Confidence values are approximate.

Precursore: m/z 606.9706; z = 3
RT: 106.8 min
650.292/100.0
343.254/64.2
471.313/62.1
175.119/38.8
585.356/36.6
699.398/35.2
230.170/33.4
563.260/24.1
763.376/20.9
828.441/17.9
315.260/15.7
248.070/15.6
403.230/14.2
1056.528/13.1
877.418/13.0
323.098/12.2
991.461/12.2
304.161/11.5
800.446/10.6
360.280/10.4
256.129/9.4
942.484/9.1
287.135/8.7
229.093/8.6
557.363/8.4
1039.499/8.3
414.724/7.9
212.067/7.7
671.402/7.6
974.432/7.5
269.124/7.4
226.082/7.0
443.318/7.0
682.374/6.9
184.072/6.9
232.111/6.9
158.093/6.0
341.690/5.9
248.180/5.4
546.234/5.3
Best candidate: (+229.16)-LQNNENNISC(+57.02)VER
ID confidence: near certain
Mods: a TMT 6/10/11-plex tag on the N-terminus and carbamidomethylation on C10
Cleavages seen: 12 of 12
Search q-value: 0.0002
Neutral mass: 1817.890 Da
Interpreted peaks:
* 175.119 = y1
* 304.161 = y2
* 403.230 = y3
* 563.260 = y4
* 650.292 = y5
* 763.376 = y6
* 877.418 = y7
* 991.461 = y8
* 343.254 = b1
* 471.313 = b2
* 585.356 = b3
* 699.398 = b4
* 828.441 = b5
* 942.484 = b6
* 1056.528 = b7
* 158.093 = y1-NH3
* 287.135 = y2-NH3
* 546.234 = y4-NH3
* 974.432 = y8-NH3
* 682.374 = b4-NH3
* 1039.499 = b7-NH3
* 315.260 = a1
* 443.318 = a2
* 557.363 = a3
* 671.402 = a4
* 800.446 = a5
* 229.093 = internal NN
* 248.070 = internal SC(+57.02)
* 230.170 = intact tag

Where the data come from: The sample is from Homo sapiens. The sample: material: lung tissue; clinical group: never-smoker lung adenocarcinoma without EGFR or ALK alteration; extract: tryptic peptides, high-pH reversed-phase fraction, global proteome; fraction: 1. Proteins were cut into peptides with trypsin. Instrument: Q Exactive; fragmentation: HCD.